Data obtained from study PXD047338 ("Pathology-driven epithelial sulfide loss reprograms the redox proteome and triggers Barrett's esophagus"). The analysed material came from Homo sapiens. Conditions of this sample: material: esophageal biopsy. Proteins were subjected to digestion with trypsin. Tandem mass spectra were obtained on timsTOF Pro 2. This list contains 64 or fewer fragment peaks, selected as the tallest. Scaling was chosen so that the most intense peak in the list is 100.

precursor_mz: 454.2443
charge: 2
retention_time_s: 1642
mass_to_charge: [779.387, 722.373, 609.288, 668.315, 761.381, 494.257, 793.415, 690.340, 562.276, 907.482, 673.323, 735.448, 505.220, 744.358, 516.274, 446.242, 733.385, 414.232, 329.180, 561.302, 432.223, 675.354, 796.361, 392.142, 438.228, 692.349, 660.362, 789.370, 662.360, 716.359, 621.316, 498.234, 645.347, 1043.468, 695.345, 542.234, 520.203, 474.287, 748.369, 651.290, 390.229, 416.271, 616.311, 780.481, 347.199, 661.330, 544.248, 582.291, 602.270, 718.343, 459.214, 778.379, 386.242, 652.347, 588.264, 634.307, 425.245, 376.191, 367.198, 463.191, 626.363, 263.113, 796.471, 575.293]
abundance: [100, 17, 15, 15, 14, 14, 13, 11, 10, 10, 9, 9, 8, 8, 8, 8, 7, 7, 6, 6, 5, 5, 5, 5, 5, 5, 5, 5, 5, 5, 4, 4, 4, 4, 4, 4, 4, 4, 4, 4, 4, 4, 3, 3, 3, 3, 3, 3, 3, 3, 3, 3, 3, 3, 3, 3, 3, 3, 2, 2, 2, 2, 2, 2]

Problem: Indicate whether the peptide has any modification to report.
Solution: None.

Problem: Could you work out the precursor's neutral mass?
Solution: Computed: 906.474 Da. Method: (m/z − 1.00728) × 2.

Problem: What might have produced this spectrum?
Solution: KGLDFEAK
Probability correct: 0.99

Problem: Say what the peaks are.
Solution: y3-18 329.18; y3 347.20; a4 386.24; internal-DFE 392.14; b4 414.23; y4 494.26; b5 561.30; y5 609.29; b6-17 673.32; b6 690.34; y6 722.37; a7 733.39; b7-17 744.36; b7 761.38; y7 779.39; precursor 907.48

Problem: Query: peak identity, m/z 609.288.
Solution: The ion y5 gives the peak at m/z 609.288; it corresponds to the last 5 residues (DFEAK), charge 1+.